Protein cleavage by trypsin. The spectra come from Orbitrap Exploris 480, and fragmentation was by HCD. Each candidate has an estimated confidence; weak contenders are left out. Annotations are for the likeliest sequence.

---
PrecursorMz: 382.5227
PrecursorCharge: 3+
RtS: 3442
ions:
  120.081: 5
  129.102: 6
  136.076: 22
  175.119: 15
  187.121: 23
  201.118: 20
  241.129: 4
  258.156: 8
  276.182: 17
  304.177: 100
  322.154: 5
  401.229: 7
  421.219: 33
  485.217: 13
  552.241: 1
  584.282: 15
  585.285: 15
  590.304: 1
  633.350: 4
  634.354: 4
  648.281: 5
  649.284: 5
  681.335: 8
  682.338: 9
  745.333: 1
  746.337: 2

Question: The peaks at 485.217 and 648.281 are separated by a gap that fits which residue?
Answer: Gap: 163.064 | Match: tyrosine (Y) | Residue mass: 163.063

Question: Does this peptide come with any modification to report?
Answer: Yes. Reportable: oxidation on M7.

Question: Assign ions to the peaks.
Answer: 304.177 (b_2) | 421.219 (y_3-CH4SO) | 136.076 (imm Y) | 201.118 (b_3++) | 276.182 (a_2) | 175.119 (y_1) | 584.282 (y_4-CH4SO) | 485.217 (y_3) | 681.335 (y_5-CH4SO) | 258.156 (y_2-CH4SO) | 401.229 (b_3) | 120.081 (imm F) | 322.154 (y_2) | 648.281 (y_4) | 241.129 (b_4-NH3++) | 745.333 (y_5)

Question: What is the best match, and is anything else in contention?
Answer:
1. RFPPYYM(ox)R, probability 99%

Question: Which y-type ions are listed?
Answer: y1, y2, y3, y4 and y5.